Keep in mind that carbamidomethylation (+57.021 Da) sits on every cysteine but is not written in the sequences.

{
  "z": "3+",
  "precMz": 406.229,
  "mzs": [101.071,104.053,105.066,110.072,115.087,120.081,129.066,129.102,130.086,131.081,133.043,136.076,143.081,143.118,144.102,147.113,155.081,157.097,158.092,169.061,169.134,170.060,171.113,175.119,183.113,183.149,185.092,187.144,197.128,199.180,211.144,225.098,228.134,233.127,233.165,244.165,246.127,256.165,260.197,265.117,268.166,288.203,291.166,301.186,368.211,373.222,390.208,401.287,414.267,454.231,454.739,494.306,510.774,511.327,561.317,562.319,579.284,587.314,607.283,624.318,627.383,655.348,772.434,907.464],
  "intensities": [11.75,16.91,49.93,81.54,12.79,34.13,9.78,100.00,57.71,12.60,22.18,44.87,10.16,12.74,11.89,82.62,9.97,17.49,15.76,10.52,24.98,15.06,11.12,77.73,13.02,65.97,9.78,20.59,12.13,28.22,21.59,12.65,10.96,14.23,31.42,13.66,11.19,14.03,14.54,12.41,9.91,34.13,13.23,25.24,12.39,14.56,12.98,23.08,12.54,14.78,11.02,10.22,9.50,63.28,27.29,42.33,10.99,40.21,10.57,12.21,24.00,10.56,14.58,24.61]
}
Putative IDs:
* VPLGDSHPLGPK: 0.99
Mods: none
Formula: C55H89N15O16
Calculated monoisotopic mass: 1215.6612 Da
Matched intensity: 38%
Backbone bonds with an ion: 8 of 11
From protein: guanosine-diphosphatase (NCU03713, Q1K7Y7)
Observed mass: 1215.665 Da
Order not fixed by the main ion series: V1-P2, G4-D5, S6-H7
Fragment ions: 147.113 y1; 244.165 y2; 301.186 y3; 414.267 y4; 511.327 y5; 256.165 y5(2+); 368.211 y7(2+); 907.464 y9; 454.231 y9(2+); 510.774 y10(2+); 197.128 b2; 129.102 y1-18; 130.086 y1-17; 494.306 y5-17; 169.134 a2; 268.166 int PLG; 607.283 int PLGDSH; 110.072 immonium H

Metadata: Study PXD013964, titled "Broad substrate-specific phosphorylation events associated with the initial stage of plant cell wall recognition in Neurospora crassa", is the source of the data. Organism: Neurospora crassa. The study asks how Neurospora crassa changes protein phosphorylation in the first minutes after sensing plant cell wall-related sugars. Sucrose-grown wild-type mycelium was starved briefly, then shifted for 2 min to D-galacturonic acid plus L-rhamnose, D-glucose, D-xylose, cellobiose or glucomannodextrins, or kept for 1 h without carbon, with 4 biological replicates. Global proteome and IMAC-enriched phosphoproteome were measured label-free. Proteins were subjected to digestion with trypsin. Measured on Q Exactive.